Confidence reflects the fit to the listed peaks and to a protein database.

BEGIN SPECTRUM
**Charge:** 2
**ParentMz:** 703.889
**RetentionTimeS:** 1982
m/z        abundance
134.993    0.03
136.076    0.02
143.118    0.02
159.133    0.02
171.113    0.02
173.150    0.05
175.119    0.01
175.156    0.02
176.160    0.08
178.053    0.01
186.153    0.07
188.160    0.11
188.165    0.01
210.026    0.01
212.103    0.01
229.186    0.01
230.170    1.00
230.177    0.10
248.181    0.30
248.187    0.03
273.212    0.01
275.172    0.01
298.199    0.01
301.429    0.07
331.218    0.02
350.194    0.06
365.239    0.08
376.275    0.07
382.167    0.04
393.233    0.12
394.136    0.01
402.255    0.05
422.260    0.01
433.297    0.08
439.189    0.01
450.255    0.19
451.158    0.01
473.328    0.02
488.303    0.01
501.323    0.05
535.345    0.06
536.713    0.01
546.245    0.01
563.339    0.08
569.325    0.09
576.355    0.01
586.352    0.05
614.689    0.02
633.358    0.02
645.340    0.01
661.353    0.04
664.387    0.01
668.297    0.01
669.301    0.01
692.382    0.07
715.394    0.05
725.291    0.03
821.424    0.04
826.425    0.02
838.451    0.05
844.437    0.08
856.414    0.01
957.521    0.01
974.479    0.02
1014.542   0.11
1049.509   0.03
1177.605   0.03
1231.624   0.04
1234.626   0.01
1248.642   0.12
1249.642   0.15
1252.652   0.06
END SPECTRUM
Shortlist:
#1 [TMT6plex]-YGIEEH[Oxidation]GK[TMT6plex] 0.90
Modified residues: a TMT 6/10/11-plex tag on the N-terminus, oxidation on H6 and a TMT 6/10/11-plex tag on K8; Formula: C57[13C]8H101N13[15N]2O19; Share of listed intensity explained: 54%; Bonds covered: 7 of 7; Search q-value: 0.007; Precursor neutral mass: 1405.763 Da; Order not shown by the fragments: none
Ion assignments: whole tag 230.170 | b(2) 450.255 | b(1) 393.233 | y(7) 1014.542 | y(3)-NH3 569.325 | a(1) 365.239 | y(2) 433.297 | b(3) 563.339 | y(5) 844.437 | b(4) 692.382 | y(1) 376.275 | a(3) 535.345 | y(3) 586.352 | y(4) 715.394 | b(5) 821.424 | b(6) 974.479 | imm(Y) 136.076 | y(5)-H2O 826.425 | y(6) 957.521 | a(2) 422.260 | a(4) 664.387

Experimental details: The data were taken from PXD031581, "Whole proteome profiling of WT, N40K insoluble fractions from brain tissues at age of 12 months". The sample comes from Mus musculus. Conditions of this sample: run type: fraction series; material: hippocampus; time: 12 months of age; extract: RIPA-insoluble fraction (8 M urea, 2% SDS); tmt mix: wild type and N40K transgenic; fraction: 36. The protease here was trypsin. The instrument in this experiment was Q Exactive HF; ions were fragmented by HCD.